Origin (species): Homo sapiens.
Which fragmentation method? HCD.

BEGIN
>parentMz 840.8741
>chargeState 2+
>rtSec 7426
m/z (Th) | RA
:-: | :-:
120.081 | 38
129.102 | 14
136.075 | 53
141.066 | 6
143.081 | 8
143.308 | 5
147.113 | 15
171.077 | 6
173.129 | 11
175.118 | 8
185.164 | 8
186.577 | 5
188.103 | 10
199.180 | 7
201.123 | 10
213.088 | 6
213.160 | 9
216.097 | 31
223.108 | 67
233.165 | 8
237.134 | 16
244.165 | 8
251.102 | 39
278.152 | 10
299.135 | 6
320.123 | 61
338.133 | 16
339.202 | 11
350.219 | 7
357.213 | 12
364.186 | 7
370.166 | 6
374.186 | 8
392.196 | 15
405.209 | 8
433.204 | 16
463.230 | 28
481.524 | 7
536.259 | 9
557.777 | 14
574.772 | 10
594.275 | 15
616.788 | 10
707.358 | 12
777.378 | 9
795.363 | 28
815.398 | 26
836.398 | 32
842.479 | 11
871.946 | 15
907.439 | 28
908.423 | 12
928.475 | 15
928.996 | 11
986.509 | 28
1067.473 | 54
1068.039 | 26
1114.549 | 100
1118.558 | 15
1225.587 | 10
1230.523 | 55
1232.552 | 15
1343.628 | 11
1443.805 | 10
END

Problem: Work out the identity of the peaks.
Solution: 129.10 is y1-H2O+, 136.08 is imm(Y), 147.11 is y1+, 173.13 is SL-CO internal, 201.12 is SL internal, 223.11 is a2+, 251.10 is b2+, 278.15 is y2+, 320.12 is b3-H2O+, 338.13 is b3+, 364.19 is YSL internal, 374.19 is y3-H2O+, 392.20 is y3+, 433.20 is b4-H2O+, 463.23 is y4+, 594.28 is y5+, 707.36 is y6+, 836.40 is y7+, 907.44 is y8+, 1067.47 is y9+, 1230.52 is y10+, 1343.63 is y11+

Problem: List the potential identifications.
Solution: SYSLYC[+57.0215]AELMANMK (very strong)

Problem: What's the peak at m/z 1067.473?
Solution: Ion y9+ is the peak at m/z 1067.473: the last 9 residues (CAELMANMK), charge 1+.

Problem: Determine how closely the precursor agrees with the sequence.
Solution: The calculated m/z equals 840.8751; accordingly, the error equals -1.2 ppm.